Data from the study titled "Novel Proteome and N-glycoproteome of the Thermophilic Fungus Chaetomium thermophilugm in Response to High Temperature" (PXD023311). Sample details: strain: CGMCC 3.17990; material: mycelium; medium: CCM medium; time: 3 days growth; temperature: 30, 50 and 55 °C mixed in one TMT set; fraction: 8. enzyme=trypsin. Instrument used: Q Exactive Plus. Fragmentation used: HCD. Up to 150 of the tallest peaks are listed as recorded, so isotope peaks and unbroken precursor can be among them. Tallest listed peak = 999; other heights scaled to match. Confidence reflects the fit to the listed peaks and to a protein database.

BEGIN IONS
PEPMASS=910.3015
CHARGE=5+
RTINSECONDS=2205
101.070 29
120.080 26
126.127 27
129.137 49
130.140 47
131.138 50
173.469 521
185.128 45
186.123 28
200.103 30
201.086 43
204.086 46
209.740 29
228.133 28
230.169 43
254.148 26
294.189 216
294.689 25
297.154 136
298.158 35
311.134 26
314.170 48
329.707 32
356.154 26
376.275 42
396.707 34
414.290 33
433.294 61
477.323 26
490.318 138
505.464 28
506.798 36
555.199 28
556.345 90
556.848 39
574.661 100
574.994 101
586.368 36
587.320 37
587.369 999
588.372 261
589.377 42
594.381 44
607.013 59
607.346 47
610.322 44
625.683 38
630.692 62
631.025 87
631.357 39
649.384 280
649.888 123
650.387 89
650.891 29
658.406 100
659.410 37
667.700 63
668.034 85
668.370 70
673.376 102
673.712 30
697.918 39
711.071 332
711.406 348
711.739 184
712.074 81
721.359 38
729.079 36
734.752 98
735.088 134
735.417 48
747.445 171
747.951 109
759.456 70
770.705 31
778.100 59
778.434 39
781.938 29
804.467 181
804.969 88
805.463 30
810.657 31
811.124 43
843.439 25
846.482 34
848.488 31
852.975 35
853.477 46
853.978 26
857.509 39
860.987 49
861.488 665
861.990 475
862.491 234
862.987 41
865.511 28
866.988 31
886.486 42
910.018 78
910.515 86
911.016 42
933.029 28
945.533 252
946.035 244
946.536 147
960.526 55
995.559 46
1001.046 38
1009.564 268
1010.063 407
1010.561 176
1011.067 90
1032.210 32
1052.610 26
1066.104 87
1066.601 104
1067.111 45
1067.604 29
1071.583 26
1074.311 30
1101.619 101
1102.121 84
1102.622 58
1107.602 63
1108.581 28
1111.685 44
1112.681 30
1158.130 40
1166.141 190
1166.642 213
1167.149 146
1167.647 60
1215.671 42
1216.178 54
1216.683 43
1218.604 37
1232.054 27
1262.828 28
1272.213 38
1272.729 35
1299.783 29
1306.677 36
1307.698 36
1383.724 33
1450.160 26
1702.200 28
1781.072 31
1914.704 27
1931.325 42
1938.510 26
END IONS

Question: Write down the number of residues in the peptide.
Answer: 37 amino acid residues.

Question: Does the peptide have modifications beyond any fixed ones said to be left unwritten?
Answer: Yes, it carries a TMT 6/10/11-plex tag on the N-terminus, a TMT 6/10/11-plex tag on K5 and a TMT 6/10/11-plex tag on K37.

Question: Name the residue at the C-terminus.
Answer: Lysine, i.e. K.

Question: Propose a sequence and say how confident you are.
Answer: (tmt)-LAPQK(tmt)DWPVNNPAQLAEVLSALEAVQAQFNSTAPGGK(tmt)
Certainty: 99%

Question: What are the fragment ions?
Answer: 376.28 (y1 +K(tmt)); 433.29 (y2 +G); 490.32 (y3 +G); 587.37 (y4 +P); 294.19 (y4++); 658.41 (y5 +A); 329.71 (y5++); 759.46 (y6 +T); 846.48 (y7 +S); 960.53 (y8 +N); 1107.60 (y9 +F); 414.29 (b2 +(tmt)-LA); 1111.69 (b6); 556.35 (b6++); 649.38 (b7++ +W); 697.92 (b8++ +P); 747.45 (b9++ +V); 804.47 (b10++ +N); 861.49 (b11++ +N); 945.53 (b13++ +PA); 1009.56 (b14++ +Q); 1066.10 (b15++ +L); 1101.62 (b16++ +A); 1166.14 (b17++ +E); 1215.67 (b18++ +V); 1272.21 (b19++ +L); 852.98 (b11-NH3++); 1001.05 (b14-NH3++); 185.13 (internal LA); 200.10 (internal AQ); 201.09 (internal AE); 228.13 (internal VQ); 297.15 (internal APQ); 314.17 (internal LAE); 610.32 (internal PAQLAE); 101.07 (immonium Q); 120.08 (immonium F); 230.17 (intact tag); 126.13 (reporter); 129.14 (reporter); 130.14 (reporter); 131.14 (reporter); 294.69 (y4++ isotope); 298.16 (internal APQ isotope); 556.85 (b6++ isotope); 588.37 (y4 isotope); 589.38 (y4 2nd isotope); 649.89 (b7++ isotope); 650.39 (b7++ 2nd isotope); 650.89 (b7++ 3rd isotope); 659.41 (y5 isotope); 747.95 (b9++ isotope); 804.97 (b10++ isotope); 805.46 (b10++ 2nd isotope); 853.48 (b11-NH3++ isotope); 853.98 (b11-NH3++ 2nd isotope); 861.99 (b11++ isotope); 862.49 (b11++ 2nd isotope); 862.99 (b11++ 3rd isotope); 946.04 (b13++ isotope); 946.54 (b13++ 2nd isotope); 1010.06 (b14++ isotope); 1010.56 (b14++ 2nd isotope); 1011.07 (b14++ 3rd isotope); 1066.60 (b15++ isotope); 1067.11 (b15++ 2nd isotope); 1067.60 (b15++ 3rd isotope); 1102.12 (b16++ isotope); 1102.62 (b16++ 2nd isotope); 1112.68 (b6 isotope); 1166.64 (b17++ isotope); 1167.15 (b17++ 2nd isotope); 1167.65 (b17++ 3rd isotope); 1216.18 (b18++ isotope); 1216.68 (b18++ 2nd isotope)

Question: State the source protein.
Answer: Catalase-peroxidase (katG, G0SFS6, Chaetomium thermophilum), residues 487 to 523.